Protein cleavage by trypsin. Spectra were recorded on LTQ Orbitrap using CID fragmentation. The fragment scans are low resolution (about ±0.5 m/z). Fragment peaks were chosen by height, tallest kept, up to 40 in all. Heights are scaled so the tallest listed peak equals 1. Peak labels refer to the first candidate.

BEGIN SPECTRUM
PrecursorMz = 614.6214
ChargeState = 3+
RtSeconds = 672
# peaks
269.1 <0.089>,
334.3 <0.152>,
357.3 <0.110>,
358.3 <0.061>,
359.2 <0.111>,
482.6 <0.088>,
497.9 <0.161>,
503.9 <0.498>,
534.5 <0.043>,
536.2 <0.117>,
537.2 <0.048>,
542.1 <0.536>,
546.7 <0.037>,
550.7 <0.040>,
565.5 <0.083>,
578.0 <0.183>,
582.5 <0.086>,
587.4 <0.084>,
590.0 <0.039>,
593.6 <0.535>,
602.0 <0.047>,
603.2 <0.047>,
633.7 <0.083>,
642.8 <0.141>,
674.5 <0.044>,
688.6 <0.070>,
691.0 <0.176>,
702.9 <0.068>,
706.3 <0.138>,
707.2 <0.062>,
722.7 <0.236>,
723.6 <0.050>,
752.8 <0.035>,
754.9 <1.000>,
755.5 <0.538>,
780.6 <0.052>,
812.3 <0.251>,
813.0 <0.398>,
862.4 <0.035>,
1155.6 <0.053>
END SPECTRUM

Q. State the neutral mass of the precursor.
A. The neutral mass is 1840.842 Da, from (m/z − 1.00728) × 3.

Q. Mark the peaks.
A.
334.3: b3
497.9: y13-H2O+++
503.9: y13+++
534.5: y9++
536.2: y14-H2O+++ or b10-NH3++
542.1: y14+++
578.0: y10++
642.8: y11++
706.3: y12++
754.9: y13++
755.5: y6
812.3: y14++
862.4: b8

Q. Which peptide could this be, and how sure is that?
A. FADPQESSKPM[Oxidation]SAM[Oxidation]RK [0.99]

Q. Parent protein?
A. Dihydrolipoamide acetyltransferase component of pyruvate dehydrogenase complex (LNN31_03925, A0ABY6HGC1, Acetobacterium wieringae), residues 212 to 227; it is shared, with other genes numbering 2.

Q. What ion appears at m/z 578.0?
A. m/z 578.0 is due to y10++, that is, the last 10 residues (SSKPMSAMRK), charge 2+.